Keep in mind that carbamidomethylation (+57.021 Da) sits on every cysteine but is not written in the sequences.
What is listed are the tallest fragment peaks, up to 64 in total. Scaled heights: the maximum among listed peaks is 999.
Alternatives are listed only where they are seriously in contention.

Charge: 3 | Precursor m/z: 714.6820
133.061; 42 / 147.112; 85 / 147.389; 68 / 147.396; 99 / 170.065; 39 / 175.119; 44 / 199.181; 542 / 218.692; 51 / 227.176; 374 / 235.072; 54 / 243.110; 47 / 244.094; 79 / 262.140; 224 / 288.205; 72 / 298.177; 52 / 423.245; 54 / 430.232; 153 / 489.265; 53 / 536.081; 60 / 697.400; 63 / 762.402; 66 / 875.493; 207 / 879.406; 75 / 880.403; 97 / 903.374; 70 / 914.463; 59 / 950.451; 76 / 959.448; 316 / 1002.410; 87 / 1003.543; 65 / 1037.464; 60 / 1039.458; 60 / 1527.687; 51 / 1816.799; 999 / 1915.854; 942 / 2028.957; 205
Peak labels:
- 147.112: y1
- 262.140: y2
- 489.265: y4
- 914.463: y8
- 880.403: y15^2
- 1816.799: y16
- 1915.854: y17
- 2028.957: y18
- 227.176: b2
- 199.181: a2
- 244.094: internal EN
Possible identities: {"ILVGNTDDRDEPAQENIDK": "probable, 90%"}
Calculated monoisotopic mass: 2141.0237 Da
Precursor error: +0.2 ppm
Share of listed intensity explained: 64%
Observed mass: 2141.024 Da
Order taken from the database: N5-E11, P12-E15, N16-I17

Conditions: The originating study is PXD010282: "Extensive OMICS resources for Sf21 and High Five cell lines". Species in the dataset: Spodoptera frugiperda and Trichoplusia ni. The sample: strain: High Five; material: cells; extract: tryptic peptides, high pH reversed-phase prefractionated; method: MaxQuant Andromeda peak list, HCD FTMS. Proteolysis was carried out with trypsin. Note that fragments of known charge are reported as if singly charged.